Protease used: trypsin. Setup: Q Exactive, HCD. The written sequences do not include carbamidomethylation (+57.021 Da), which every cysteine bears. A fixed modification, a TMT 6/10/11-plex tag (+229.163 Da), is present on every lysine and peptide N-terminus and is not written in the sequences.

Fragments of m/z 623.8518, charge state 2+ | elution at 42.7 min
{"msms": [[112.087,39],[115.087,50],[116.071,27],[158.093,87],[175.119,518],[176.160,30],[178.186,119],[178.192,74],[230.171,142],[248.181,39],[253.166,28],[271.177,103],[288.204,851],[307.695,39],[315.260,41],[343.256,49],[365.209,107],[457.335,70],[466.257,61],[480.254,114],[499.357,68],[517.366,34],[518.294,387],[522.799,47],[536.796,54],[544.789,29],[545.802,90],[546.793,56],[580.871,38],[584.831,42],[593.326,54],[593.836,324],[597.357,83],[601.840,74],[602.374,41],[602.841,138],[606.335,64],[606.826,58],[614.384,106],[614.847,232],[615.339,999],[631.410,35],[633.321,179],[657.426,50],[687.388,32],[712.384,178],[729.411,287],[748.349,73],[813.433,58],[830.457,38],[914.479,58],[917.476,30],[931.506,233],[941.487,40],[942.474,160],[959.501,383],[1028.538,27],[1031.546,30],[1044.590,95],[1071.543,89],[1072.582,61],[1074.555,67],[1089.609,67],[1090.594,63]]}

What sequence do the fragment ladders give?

The precursor m/z of 623.8518 at charge 2+ translates to a neutral mass of 1245.689 Da.

The y ions, taken from the C-terminus, build up from water plus a proton (19.018):
y1 175.119: +156.101 = R
y2 288.204: +113.085 = L/I
y4 518.294: +230.090 = tentatively E + T, or M + V, order unknown
y5 633.321: +115.027 = D
y6 748.349: +115.028 = D
What is left from the last y ion to MH+: 498.35 = tentatively L/I + R, after taking off the terminal +229.16, order unknown

b ions, from the N-terminus, starting at a proton (1.007):
b1 343.256: +342.249 = L/I with the terminal +229.16
b2 499.357: +156.101 = R
b3 614.384: +115.027 = D
b4 729.411: +115.027 = D
b5 830.457: +101.046 = T
b6 959.501: +129.044 = E
b7 1072.582: +113.081 = L/I
From: last b ion; to: whole peptide (MH+ - H2O); difference: 156.10 = R

Sequence matched: LRDDTELR (theoretical mass 1245.688 Da). The ladders do not distinguish L from I.

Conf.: high, 99%
Fragment ions: 175.119: y1 +R, 288.204: y2 +L, 518.294: y4 +TE, 633.321: y5 +D, 748.349: y6 +D, 343.256: b1 +L, 499.357: b2 +R, 614.384: b3 +D, 729.411: b4 +D, 365.209: b4²⁺, 830.457: b5 +T, 959.501: b6 +E, 480.254: b6²⁺, 1072.582: b7 +L, 536.796: b7²⁺, 158.093: y1-NH3, 271.177: y2-NH3, 597.357: b3-NH3, 712.384: b4-NH3, 813.433: b5-NH3, 941.487: b6-H2O, 942.474: b6-NH3, 315.260: a1, 931.506: a6, 1044.590: a7, 614.847: prec-H2O²⁺, 615.339: prec-NH3²⁺, 112.087: immonium R-NH3, 230.171: whole tag